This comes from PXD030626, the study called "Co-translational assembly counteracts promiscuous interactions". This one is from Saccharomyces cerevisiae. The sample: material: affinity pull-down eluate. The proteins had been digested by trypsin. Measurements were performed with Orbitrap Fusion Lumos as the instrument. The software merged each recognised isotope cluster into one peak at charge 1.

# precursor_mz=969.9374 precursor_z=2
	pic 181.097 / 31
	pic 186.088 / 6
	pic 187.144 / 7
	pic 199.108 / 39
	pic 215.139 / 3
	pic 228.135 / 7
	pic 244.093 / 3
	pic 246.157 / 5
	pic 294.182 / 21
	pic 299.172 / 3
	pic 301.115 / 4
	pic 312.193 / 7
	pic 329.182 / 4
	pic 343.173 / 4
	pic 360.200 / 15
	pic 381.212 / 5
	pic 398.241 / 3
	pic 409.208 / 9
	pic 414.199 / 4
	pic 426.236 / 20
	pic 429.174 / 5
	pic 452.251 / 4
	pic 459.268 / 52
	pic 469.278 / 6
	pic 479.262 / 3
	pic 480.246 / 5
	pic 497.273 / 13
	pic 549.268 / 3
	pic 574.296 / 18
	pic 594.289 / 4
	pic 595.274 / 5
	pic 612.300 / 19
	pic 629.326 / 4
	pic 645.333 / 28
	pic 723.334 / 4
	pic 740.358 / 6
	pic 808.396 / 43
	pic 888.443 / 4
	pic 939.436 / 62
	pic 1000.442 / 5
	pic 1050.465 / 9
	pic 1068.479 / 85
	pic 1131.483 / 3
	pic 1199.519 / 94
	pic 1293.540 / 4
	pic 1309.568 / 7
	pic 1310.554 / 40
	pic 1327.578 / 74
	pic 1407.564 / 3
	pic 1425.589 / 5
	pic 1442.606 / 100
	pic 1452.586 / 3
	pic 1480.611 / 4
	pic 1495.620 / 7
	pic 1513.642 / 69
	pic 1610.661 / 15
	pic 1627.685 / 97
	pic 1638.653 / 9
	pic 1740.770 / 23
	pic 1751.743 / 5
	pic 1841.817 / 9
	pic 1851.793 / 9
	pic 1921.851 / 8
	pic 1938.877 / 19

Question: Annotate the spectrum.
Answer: y2 +AR 246.16, y3 +N 360.20, y4 +V 459.27, y5 +D 574.30, y6 +A 645.33, y7 +Y 808.40, y8 +M 939.44, y9 +E 1068.48, y10 +M 1199.52, y11 +Q 1327.58, y12 +D 1442.61, y13 +A 1513.64, y14 +N 1627.69, y15 +I 1740.77, y16 +T 1841.82, b2 +PT 199.11, b3 +I 312.19, b4 +N 426.24, b5 +A 497.27, b6 +D 612.30, b7 +Q 740.36, b9 +ME 1000.44, b10 +M 1131.48, b13 +YAD 1480.61, y3-NH3 343.17, y9-H2O 1050.47, y11-H2O 1309.57, y11-NH3 1310.55, y12-NH3 1425.59, y13-H2O 1495.62, y14-NH3 1610.66, b2-H2O 181.10, b3-H2O 294.18, b4-NH3 409.21, b5-H2O 479.26, b5-NH3 480.25, b6-H2O 594.29, b6-NH3 595.27, b7-NH3 723.33, a4 398.24, a5 469.28, precursor 1938.88, internal NA 186.09, internal TI-CO 187.14, internal TI 215.14, internal IN 228.14, internal DQ 244.09, internal INA 299.17, internal NAD 301.12, internal TIN 329.18, internal INAD 414.20, internal NADQ 429.17

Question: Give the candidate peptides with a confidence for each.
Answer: PTINADQMEMYADVNAR
Chance of being right: 99%
Also possible: none